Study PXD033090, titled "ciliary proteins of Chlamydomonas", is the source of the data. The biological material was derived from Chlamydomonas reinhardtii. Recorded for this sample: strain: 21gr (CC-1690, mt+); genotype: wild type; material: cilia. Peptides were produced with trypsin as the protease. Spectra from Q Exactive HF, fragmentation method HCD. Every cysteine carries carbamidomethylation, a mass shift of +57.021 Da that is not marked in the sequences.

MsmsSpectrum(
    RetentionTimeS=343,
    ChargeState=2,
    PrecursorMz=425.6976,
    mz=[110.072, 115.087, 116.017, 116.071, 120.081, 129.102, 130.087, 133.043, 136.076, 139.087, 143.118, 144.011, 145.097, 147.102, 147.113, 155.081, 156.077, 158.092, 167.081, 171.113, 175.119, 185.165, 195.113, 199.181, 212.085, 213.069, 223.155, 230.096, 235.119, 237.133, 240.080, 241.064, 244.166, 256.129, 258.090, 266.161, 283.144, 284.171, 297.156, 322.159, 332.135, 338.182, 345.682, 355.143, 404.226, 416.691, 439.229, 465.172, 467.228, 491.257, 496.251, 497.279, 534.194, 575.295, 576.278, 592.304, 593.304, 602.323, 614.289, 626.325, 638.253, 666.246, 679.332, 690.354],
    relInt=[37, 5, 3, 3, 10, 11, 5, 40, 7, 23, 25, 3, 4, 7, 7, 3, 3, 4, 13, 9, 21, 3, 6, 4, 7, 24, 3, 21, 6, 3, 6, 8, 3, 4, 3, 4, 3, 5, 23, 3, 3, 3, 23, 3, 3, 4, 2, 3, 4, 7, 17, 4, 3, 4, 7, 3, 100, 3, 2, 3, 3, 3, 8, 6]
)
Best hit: CPPGTYR - secure, 99%
PTMs: only the fixed ones | Molecular formula: C36H55N11O11S | Precursor error: +0.4 ppm | Cleavages seen: 6 of 6 | Neutral mass: 849.381 Da
Assignments:
- a1, 133.043
- imm. Y, 136.076
- internal-PG, 155.081
- y1-NH3, 158.092
- y1, 175.119
- internal-PP, 195.113
- a2, 230.096
- b2-H2O, 240.080
- internal-PGT, 256.129
- b2, 258.090
- y5 2+, 297.156
- y2, 338.182
- y6 2+, 345.682
- b3, 355.143
- precursor-H2O 2+, 416.691
- y3, 439.229
- y4, 496.251
- y5-H2O, 575.295
- y5-NH3, 576.278
- y5, 593.304
- y6, 690.354